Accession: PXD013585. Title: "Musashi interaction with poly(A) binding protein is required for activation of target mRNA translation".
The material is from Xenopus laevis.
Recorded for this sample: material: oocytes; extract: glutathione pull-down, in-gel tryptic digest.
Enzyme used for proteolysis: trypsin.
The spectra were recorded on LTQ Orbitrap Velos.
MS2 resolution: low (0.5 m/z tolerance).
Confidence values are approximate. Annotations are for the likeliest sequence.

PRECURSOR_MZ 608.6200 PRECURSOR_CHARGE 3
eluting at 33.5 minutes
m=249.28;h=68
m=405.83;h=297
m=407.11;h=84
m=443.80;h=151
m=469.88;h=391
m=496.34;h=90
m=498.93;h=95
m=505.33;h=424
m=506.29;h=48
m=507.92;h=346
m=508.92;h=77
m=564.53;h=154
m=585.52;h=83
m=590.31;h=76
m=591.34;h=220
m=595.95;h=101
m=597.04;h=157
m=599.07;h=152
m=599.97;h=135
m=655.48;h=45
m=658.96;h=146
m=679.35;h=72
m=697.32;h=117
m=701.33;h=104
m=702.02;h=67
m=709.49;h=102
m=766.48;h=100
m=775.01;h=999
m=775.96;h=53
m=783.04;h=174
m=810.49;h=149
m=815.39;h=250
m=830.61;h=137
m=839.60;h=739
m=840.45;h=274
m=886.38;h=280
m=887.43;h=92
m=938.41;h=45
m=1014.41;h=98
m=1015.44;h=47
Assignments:
407.11 y3 +FLK
655.48 y5 +M(+15.99)T
815.39 y6 +C(+57.02)
886.38 y7 +A
443.80 y7(2+)
1014.41 y8 +Q
507.92 y8(2+)
564.53 y9(2+) +I
697.32 b6
810.49 b7 +I
405.83 b7(2+)
938.41 b8 +Q
469.88 b8(2+)
505.33 b9(2+) +A
585.52 b10(2+) +C(+57.02)
658.96 b11(2+) +M(+15.99)
709.49 b12(2+) +T
783.04 b13(2+) +F
839.60 b14(2+) +L
498.93 y8-H2O(2+)
679.35 b6-H2O
496.34 b9-H2O(2+)
830.61 b14-H2O(2+)
887.43 y7+i
1015.44 y8+i
Ranking:
1. EHGEPFIQAC(+57.02)M(+15.99)TFLK (confident, 99%)
Monoisotopic mass: 1822.8382 Da | Mass error: -0.0 ppm | Order taken from the database: E1-F6